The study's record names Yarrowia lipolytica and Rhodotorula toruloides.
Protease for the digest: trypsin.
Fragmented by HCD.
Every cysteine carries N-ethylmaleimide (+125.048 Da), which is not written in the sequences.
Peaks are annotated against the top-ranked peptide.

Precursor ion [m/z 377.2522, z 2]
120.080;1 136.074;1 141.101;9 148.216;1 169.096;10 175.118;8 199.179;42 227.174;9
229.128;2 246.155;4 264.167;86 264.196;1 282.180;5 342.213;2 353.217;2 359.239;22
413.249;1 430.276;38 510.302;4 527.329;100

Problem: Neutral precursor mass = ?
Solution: 752.490 Da, the result of (m/z minus 1.00728) times 2.

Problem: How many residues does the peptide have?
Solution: 7 residues.

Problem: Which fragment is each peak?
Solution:
175.118 y1 +R
246.155 y2 +A
359.239 y3 +L
430.276 y4 +A
527.329 y5 +P
264.167 y5 2+
227.174 b2 +LL
229.128 y2-NH3
342.213 y3-NH3
413.249 y4-NH3
510.302 y5-NH3
199.179 a2
141.101 internal-PA-CO
169.096 internal-PA
282.180 internal-LPA
353.217 internal-PALA

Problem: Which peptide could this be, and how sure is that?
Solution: LLPALAR 0.99

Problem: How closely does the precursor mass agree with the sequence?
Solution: theoretical_mz=377.2527; error=-1.3 ppm.